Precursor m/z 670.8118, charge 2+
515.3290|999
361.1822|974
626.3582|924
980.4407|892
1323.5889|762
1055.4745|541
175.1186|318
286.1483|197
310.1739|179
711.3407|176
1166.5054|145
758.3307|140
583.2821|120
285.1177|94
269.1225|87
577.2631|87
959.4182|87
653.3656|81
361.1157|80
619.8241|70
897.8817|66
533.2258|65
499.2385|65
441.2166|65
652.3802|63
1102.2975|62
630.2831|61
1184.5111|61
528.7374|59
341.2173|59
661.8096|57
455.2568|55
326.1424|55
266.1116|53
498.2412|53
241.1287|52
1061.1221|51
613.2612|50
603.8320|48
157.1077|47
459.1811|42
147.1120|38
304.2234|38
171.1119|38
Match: REPAEQPGDGER
Posterior probability: 99%
Molecular formula: C53H85N19O22
Calculated monoisotopic mass: 1339.6117 Da
Mass error: -1.9 ppm
Matched intensity: 46%
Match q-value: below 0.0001
Ions assigned:
157.11  y1-H2O+
175.12  y1+
269.12  b2-NH3+
286.15  b2+
361.18  y3+
459.18  y4-NH3+
533.23  y5+
583.28  b5+
613.26  y6-NH3+
630.28  y6+
661.81  precursor-H2O++
711.34  b6+
980.44  b9+
1055.47  y10+
1166.51  b11+
1184.51  y11+

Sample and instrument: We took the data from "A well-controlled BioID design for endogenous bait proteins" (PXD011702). The biological material was derived from Homo sapiens. The protein sample was treated with trypsin for digestion. Instrument = Q Exactive. Processing: isotope clusters collapsed and converted to charge 1; other peaks left as measured.